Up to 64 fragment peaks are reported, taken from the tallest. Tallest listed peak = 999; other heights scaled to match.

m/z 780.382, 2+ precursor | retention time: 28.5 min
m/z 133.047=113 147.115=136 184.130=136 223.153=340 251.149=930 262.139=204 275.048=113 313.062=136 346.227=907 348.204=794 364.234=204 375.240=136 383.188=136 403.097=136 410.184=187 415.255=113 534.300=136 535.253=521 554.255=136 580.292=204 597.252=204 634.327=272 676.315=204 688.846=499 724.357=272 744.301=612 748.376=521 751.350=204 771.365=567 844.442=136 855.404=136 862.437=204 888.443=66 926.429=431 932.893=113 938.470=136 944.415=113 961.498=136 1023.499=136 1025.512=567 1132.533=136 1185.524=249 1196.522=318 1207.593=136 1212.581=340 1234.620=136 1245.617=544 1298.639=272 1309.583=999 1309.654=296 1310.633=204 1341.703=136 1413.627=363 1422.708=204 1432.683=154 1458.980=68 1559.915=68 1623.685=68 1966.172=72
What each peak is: 147.115 (y1), 262.139 (y2), 535.253 (y4), 634.327 (y5), 1196.522 (y10), 1422.708 (y12), 251.149 (b2), 364.234 (b3), 855.404 (b7), 926.429 (b8), 1025.512 (b9), 1185.524 (b10), 1298.639 (b11), 1413.627 (b12), 1132.533 (y10-CH4SO), 1245.617 (y11-CH4SO), 346.227 (b3-H2O), 534.300 (b5-CH4SO), 580.292 (b5-H2O), 862.437 (b8-CH4SO), 1234.620 (b11-CH4SO), 223.153 (a2), 748.376 (parent-CH4SO(2+)), 771.365 (parent-H2O(2+))
Suggested sequence: HLLSM[Oxidation]QEAVC[Carbamidomethyl]IDK
Chance of being right: 0.99
Lower-ranked matches: none
Molecular formula: C65H110N18O22S2; Calculated monoisotopic mass: 1558.7483 Da; Share of listed intensity explained: 53%; Cleavages seen: 9 of 12; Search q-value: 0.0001; Order taken from the database: S4-E7

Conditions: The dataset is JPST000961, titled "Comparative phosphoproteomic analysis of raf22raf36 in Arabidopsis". Origin (species): Arabidopsis thaliana. Enzyme used for proteolysis: trypsin. Analysis was carried out on TripleTOF 5600.